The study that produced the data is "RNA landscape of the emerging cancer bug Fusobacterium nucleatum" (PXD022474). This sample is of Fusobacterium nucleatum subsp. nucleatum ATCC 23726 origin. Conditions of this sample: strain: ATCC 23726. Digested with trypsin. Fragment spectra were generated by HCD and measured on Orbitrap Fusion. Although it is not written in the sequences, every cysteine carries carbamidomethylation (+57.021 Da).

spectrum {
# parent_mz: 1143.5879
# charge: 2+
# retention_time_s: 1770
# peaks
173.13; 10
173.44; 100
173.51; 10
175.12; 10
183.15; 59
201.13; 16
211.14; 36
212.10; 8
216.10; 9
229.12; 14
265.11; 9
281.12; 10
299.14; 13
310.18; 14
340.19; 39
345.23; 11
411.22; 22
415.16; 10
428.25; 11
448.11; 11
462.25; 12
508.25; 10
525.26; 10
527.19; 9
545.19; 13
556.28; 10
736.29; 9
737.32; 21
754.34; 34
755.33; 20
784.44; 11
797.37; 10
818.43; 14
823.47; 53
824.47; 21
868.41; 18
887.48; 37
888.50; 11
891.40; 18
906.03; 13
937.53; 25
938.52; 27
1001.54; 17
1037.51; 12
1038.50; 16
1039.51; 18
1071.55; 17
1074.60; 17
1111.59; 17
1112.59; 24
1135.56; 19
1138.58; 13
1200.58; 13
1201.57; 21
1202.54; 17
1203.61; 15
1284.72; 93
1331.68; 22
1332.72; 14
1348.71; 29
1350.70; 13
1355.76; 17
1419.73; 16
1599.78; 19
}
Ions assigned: y1+ at 175.12, y3+ at 345.23, y8+ at 887.48, y9+ at 1001.54, y10+ at 1138.58, y12+ at 1348.71, y13+ at 1419.73, b2+ at 211.14, b3+ at 340.19, b4+ at 411.22, b5+ at 525.26, b7+ at 754.34, y9-CH4SO+ at 937.53, y12-CH4SO+ at 1284.72, y12-NH3+ at 1331.68, y13-CH4SO+ at 1355.76, b5-NH3+ at 508.25, b7-NH3+ at 737.32, a2+ at 183.15, precursor-CH4SO++ at 1111.59, internal ANND at 415.16, internal PLHN at 462.25, y9-CH4SO+ 13C at 938.52
Assignment: (+26.02)-AIEANNDLAPLHNPANLM(+15.99)GIR
Assignment confidence: 85%
Modified residues: an acetaldehyde adduct on the N-terminus and oxidation on M18
Monoisotopic mass: 2285.1586 Da
Mass error: +1.1 ppm
Backbone bonds with an ion: 12 of 20
Measured neutral mass: 2285.161 Da
Order not fixed by the main ion series: A1-I2, N6-D7, P10-L11, P14-M18, G19-I20